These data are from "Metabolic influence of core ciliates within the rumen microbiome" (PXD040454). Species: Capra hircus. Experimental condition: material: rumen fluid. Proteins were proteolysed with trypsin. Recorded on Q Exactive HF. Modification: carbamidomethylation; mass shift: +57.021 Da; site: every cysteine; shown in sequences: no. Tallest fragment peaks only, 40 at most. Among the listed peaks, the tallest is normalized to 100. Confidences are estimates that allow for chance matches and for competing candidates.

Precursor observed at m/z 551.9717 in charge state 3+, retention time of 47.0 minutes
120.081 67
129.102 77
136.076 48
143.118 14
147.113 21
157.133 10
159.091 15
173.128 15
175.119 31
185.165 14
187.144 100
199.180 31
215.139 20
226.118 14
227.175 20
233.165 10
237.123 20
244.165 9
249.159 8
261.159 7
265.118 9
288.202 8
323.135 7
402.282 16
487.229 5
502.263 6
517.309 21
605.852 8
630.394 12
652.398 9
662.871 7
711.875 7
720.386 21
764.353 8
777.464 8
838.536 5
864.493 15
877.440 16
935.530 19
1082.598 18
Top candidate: TLNDKFASFIDKVR (confident, 99%)
Chemical formula: C75H120N20O22
Calculated mass: 1652.8886 Da
Precursor mass error: +2.8 ppm
Cleavages seen: 10 of 13
Protein: Keratin 76 (KRT76, A0A452EZN9)
Residues: 145-158
Protein's organism: Capra hircus
Observed mass: 1652.893 Da
Matched peaks:
- 175.119: y1
- 402.282: y3
- 517.309: y4
- 630.394: y5
- 777.464: y6
- 864.493: y7
- 935.530: y8
- 1082.598: y9
- 605.852: y10++
- 720.386: y12++
- 215.139: b2
- 877.440: b8
- 711.875: y12-NH3++
- 187.144: a2
- 233.165: internal-FI-CO
- 261.159: internal-FI
- 120.081: Imm-F